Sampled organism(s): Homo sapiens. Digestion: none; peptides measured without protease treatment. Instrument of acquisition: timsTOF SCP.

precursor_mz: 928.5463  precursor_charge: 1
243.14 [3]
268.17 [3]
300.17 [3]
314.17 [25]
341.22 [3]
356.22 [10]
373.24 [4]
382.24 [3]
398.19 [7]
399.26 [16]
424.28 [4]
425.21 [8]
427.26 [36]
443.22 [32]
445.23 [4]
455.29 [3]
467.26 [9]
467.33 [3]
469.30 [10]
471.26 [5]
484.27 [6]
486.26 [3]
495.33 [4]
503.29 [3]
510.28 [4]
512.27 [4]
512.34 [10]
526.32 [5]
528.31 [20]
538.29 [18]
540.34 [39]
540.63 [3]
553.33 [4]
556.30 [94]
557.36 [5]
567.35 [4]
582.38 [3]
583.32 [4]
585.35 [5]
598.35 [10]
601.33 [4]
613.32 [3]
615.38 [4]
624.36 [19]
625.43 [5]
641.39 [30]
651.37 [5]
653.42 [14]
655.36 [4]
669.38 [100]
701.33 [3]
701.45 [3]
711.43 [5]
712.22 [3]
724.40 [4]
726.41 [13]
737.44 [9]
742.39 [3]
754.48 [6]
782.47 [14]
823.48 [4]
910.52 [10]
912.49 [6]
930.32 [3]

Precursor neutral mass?
927.539 Da; that is (m/z − 1.00728) times 1.

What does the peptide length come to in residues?
Peptide length = 9 residues.

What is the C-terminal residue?
Alanine (A)

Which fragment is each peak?
y4 at 373.24 | y6 +LE at 615.38 | b2 +IE at 243.14 | b3 +A at 314.17 | b4 +L at 427.26 | b5 +E at 556.30 | b6 +L at 669.38 | b7 +L at 782.47 | y5-H2O at 484.27 | b5-H2O at 538.29 | b6-H2O at 651.37 | a4 at 399.26 | a5 at 528.31 | a6 at 641.39 | a7 at 754.48 | parent-H2O at 910.52 | int(LEL) at 356.22 | int(EALE) at 443.22 | int(LELL) at 469.30

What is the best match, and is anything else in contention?
IEALELLGA
Match probability: 99%

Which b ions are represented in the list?
b2, b3, b4, b5, b6 and b7.

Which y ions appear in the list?
y4 and y6.